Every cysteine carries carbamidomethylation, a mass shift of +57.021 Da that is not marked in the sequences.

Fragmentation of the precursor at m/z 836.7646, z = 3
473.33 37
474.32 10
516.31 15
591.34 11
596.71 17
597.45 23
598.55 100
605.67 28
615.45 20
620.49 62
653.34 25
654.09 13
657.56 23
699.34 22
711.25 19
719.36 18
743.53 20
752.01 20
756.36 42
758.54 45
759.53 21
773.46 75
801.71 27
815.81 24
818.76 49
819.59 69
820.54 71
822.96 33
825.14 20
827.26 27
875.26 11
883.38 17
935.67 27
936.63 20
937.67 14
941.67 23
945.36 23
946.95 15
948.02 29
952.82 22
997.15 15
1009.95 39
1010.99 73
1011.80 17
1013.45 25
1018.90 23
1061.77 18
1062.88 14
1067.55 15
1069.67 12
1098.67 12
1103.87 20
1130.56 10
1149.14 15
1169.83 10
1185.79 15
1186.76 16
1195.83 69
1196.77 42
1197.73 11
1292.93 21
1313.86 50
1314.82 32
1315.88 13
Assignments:
473.33  y4
620.49  y5 +F
935.67  y8 +SEV
1098.67  y9 +Y
1195.83  y10 +P
598.55  y10^2
997.15  y17^2
1061.77  y18^2 +E
516.31  b5
615.45  b6 +V
743.53  b7 +K
941.67  b9 +PT
1185.79  b11 +PF
1313.86  b12 +Q
657.56  b12^2
945.36  b17^2
1018.90  b18^2 +F
1103.87  b20^2 +GL
597.45  b6-H2O
474.32  y4+i
936.63  y8+i
1196.77  y10+i
1314.82  b12+i
Proposed peptide: VDATEVKPTPFQPYSEVFGLQR, 99%
Molecular formula: C115H174N28O35; Calculated mass: 2507.2696 Da; Precursor mass error: +0.9 ppm; Matched intensity: 39%; Backbone bonds with an ion: 12 of 21; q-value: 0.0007; Neutral mass: 2507.272 Da

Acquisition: Biological source: Populus tremula x Populus alba. Sample details: strain: INRA 717-1B4; material: leaf; extract: chitin bead affinity pull-down, SDS-PAGE gel slice in-gel tryptic digest. The proteins underwent trypsin digestion. The measurements were made on LTQ Orbitrap Velos. The fragment scans are low resolution (about ±0.5 m/z).